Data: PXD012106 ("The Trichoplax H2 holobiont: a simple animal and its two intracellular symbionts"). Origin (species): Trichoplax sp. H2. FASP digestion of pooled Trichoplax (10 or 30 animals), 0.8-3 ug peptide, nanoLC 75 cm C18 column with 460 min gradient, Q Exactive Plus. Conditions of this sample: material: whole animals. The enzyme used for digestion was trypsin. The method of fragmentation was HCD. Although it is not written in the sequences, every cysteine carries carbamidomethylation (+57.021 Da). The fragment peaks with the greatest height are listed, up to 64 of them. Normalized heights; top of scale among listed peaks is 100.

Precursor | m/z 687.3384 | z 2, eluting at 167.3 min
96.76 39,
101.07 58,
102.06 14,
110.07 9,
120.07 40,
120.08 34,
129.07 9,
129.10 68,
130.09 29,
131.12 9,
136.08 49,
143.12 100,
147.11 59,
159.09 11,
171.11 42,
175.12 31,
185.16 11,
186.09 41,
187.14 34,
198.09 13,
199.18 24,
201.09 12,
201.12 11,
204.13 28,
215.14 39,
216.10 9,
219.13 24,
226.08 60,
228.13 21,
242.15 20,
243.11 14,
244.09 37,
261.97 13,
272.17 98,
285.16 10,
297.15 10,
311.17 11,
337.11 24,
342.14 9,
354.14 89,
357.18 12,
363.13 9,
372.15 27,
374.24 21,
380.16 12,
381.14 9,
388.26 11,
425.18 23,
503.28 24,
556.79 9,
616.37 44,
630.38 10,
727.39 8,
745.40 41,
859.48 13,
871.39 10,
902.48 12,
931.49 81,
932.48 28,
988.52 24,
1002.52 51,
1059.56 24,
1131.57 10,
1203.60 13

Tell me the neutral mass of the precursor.
1372.662 Da, obtained as 2 × (m/z − 1.00728).

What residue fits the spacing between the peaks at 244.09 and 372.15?
Delta = 128.06; match: glutamine (Q) (residue mass 128.06).

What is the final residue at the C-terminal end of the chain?
Lysine (K)

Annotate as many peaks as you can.
147.11 [y1]; 374.24 [y3]; 503.28 [y4]; 616.37 [y5]; 745.40 [y6]; 931.49 [y7]; 1002.52 [y8]; 244.09 [b2]; 372.15 [b3]; 871.39 [b7]; 129.10 [y1-H2O]; 130.09 [y1-NH3]; 727.39 [y6-H2O]; 556.79 [y9-H2O++]; 226.08 [b2-H2O]; 354.14 [b3-H2O]; 425.18 [b4-H2O]; 102.06 [a1]; 216.10 [a2]; 357.18 [internal-LEN]; 101.07 [imm. Q]; 159.09 [imm. W]

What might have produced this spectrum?
ENQAWELENIK
Confidence in the match: almost certain